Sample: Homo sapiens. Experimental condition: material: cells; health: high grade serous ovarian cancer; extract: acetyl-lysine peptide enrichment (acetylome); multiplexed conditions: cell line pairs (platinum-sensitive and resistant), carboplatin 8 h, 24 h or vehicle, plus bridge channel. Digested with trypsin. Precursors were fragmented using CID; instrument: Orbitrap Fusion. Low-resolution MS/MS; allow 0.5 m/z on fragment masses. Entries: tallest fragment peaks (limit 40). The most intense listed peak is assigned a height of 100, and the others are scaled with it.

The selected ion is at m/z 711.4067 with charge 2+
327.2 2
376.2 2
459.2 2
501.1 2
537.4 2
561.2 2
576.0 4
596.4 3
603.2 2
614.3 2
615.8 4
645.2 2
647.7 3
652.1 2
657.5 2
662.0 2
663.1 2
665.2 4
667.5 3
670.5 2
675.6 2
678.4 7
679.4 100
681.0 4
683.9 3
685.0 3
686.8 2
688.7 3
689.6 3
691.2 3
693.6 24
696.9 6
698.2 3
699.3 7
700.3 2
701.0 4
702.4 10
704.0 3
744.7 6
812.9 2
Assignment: [TMT6plex]-EGM[Oxidation]DVVK[Acetyl]K[TMT6plex], probability 90%
PTMs: a TMT 6/10/11-plex tag on the N-terminus, oxidation on M3, acetylation on K7 and a TMT 6/10/11-plex tag on K8
Theoretical neutral mass: 1420.8001 Da
Bonds covered: 1 of 7
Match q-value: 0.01
From protein: Peptidyl-prolyl cis-trans isomerase F, mitochondrial (PPIF, P30405)
Neutral mass: 1420.799 Da
Order not shown by the fragments: E1-D4, V5-K8
Annotation:
744.7: y(4)
678.4: b(4)
702.4: prec-H2O²⁺